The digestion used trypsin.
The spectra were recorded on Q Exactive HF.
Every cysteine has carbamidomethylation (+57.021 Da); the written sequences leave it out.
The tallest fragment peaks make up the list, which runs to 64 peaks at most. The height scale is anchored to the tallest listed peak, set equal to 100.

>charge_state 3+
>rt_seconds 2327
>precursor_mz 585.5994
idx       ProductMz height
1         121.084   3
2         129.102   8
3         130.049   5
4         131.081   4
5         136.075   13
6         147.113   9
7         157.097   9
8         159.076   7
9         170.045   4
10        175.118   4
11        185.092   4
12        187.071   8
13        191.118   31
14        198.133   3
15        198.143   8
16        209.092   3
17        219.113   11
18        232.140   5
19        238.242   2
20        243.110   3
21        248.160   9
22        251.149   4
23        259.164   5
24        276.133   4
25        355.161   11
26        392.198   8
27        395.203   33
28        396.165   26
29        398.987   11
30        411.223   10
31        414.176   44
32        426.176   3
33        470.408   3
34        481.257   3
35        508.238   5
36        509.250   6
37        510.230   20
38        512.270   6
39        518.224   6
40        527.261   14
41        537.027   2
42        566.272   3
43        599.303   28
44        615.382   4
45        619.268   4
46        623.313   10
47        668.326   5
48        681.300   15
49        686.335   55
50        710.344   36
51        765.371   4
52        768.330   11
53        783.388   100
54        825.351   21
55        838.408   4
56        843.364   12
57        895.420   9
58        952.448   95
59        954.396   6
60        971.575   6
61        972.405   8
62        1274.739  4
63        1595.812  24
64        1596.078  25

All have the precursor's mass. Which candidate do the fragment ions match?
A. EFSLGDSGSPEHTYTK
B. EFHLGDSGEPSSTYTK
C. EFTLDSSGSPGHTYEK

Option B.

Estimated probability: 99%
Annotation: 129.102 y1-18, 136.075 imm(Y), 147.113 y1, 157.097 internal PS-28, 159.076 internal GE-28, 185.092 internal PS, 187.071 internal GE, 248.160 y2, 251.149 internal HL, 392.198 y7(2+), 396.165 b3-18, 411.223 y3, 414.176 b3, 509.250 b4-18, 512.270 y4, 527.261 b4, 566.272 b5-18, 599.303 y5, 668.326 y6-18, 681.300 b6-18, 686.335 y6, 765.371 y7-18, 768.330 b7-18, 783.388 y7, 825.351 b8-18, 843.364 b8, 954.396 b9-18, 972.405 b9
Looks chimeric with: AFGGQSIDYGR [z=2] - 175.118 y1, 219.113 b2, 232.140 y2, 276.133 b3, 395.203 y3, 510.230 y4, 623.313 y5, 710.344 y6, 838.408 y7, 895.420 y8, 952.448 y9